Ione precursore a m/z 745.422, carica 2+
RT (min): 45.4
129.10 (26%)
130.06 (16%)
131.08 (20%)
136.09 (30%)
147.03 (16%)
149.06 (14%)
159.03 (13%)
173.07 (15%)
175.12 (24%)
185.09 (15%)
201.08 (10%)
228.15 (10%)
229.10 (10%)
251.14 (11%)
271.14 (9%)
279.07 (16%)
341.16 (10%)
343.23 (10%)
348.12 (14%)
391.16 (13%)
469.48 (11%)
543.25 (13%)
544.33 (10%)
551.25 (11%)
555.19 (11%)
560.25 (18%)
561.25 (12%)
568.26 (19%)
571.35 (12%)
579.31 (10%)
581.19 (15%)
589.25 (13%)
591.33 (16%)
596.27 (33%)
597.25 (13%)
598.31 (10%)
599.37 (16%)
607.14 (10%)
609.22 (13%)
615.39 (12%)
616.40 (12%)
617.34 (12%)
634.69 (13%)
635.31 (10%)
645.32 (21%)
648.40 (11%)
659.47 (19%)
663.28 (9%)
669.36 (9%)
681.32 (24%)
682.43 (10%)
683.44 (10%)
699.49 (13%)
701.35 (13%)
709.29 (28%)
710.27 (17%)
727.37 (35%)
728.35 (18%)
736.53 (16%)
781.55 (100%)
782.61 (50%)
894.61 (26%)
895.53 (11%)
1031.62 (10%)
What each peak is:
175.12 → y1
781.55 → y7
894.61 → y8
1031.62 → y9
129.10 → b2
228.15 → b3
596.27 → b6
709.29 → b7
568.26 → a6
271.14 → a4 or y2-NH3
681.32 → a7 or y12++
736.53 → precursor-H2O++
597.25 → b6 isotope
782.61 → y7 isotope
895.53 → y8 isotope
Likeliest peptide: AGVAC(cam)HIPPVTVLR
Match probability: 99%
Elemental formula: C66H112N20O17S
Theoretical neutral mass: 1488.8235 Da
Cleavages seen: 6 of 13
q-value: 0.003
From protein: Uncharacterized protein (25N14.160, Q586K1)
Taxon: Trypanosoma brucei

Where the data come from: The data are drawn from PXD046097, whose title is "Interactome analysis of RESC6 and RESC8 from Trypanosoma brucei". The sample comes from Trypanosoma brucei. Biotin labelling (100 µM, 20 min), mitochondrial isolation, streptavidin bead pulldown, SDS-aided on-bead precipitation and trypsin digestion; nano-LC on a 65 cm CSH C18 column, Orbitrap Fusion Lumos, DDA with HCD and ion trap MS2. Recorded for this sample: strain: procyclic form 29-13; material: mitochondrial extract; extract: streptavidin pulldown of biotinylated proteins; genotype: RESC6-TurboID, RESC14 RNAi. The digest was prepared with trypsin. Instrument = Orbitrap Fusion Lumos; fragmentation = HCD. Fragment masses are of low resolution, good to about 0.5 m/z.